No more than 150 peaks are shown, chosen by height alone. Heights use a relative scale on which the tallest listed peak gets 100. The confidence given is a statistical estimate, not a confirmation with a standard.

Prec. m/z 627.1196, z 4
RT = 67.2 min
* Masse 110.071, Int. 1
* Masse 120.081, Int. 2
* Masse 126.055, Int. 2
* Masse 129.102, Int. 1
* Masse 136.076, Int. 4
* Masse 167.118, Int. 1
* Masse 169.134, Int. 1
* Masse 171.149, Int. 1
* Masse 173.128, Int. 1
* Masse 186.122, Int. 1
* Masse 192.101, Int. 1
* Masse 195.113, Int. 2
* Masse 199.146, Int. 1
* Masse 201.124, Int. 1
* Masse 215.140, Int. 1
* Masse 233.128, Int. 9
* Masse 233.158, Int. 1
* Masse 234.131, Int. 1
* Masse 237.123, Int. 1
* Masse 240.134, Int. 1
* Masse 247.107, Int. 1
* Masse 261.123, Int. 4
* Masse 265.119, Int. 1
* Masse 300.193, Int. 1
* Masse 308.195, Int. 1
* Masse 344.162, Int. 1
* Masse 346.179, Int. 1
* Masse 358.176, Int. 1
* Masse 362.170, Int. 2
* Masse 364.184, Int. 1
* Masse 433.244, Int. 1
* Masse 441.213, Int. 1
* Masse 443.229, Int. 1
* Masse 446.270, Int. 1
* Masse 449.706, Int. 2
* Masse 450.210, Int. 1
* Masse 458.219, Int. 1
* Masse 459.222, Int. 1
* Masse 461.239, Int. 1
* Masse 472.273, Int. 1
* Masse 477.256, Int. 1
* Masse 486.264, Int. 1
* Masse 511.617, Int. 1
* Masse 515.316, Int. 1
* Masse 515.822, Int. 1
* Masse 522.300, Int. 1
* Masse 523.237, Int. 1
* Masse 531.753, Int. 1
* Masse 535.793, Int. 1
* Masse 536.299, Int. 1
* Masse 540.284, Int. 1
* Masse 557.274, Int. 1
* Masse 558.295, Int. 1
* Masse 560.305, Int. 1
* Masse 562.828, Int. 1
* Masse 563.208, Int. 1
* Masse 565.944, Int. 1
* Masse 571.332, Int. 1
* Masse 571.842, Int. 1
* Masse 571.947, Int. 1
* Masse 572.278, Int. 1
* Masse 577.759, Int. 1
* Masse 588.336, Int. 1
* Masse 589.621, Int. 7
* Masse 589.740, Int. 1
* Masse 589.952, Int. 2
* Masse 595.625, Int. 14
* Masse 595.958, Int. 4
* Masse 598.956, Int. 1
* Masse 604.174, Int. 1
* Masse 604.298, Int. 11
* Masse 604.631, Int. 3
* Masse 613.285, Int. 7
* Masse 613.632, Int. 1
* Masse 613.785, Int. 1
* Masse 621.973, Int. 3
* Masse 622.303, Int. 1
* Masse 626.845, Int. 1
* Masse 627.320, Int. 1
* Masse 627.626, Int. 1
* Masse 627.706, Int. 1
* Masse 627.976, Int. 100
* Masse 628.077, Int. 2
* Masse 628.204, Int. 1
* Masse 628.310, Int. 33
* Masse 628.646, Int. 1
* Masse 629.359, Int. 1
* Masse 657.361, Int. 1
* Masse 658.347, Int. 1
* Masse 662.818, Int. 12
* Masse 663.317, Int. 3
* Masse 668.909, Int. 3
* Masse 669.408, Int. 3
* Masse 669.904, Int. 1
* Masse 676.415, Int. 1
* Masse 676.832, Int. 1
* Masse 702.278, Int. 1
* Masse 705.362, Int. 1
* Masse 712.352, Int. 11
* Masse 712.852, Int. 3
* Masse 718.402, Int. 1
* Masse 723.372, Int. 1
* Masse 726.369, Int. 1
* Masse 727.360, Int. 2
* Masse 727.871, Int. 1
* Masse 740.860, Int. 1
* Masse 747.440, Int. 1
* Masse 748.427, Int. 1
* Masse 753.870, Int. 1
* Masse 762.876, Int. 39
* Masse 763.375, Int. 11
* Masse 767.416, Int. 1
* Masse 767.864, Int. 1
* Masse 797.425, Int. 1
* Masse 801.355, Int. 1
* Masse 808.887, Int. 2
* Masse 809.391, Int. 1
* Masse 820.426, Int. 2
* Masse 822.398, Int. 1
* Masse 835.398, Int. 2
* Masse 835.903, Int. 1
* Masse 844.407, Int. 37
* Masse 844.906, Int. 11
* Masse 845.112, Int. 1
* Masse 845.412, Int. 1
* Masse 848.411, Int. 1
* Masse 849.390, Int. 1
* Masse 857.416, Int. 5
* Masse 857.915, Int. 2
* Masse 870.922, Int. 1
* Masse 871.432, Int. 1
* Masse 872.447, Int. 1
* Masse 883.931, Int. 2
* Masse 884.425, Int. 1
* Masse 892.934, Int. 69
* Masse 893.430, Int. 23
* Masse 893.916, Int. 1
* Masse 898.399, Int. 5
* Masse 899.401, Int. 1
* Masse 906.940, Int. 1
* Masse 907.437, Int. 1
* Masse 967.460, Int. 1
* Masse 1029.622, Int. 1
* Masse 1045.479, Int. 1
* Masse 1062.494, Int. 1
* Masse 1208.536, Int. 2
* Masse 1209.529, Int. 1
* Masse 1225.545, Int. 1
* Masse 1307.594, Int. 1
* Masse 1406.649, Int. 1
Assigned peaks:
- 676.415: y5
- 747.440: y6
- 1029.622: y9
- 515.316: y9^2
- 668.909: y12^2
- 446.270: y12^3
- 872.447: b7
- 486.264: b8^2
- 535.793: b9^2
- 477.256: b8-H2O^2
- 215.140: a2
- 120.081: imm(F)
- 515.822: y9^2+i
- 536.299: b9^2+i
- 669.408: y12^2+i
- 669.904: y12^2+2i
ID: ELERESKVVVPPLPGKAFLRQL, probability 0.60; else something else, probability 0.40
Precursor neutral mass: 2504.449 Da

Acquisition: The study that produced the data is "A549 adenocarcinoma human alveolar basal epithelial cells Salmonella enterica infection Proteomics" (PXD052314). Species in the dataset: Escherichia coli and Homo sapiens. Experimental condition: strain: A549; material: cells. No enzymatic digestion preceded the measurement of these peptides. Peptides were fragmented with HCD and the spectra were recorded on Orbitrap Exploris 480.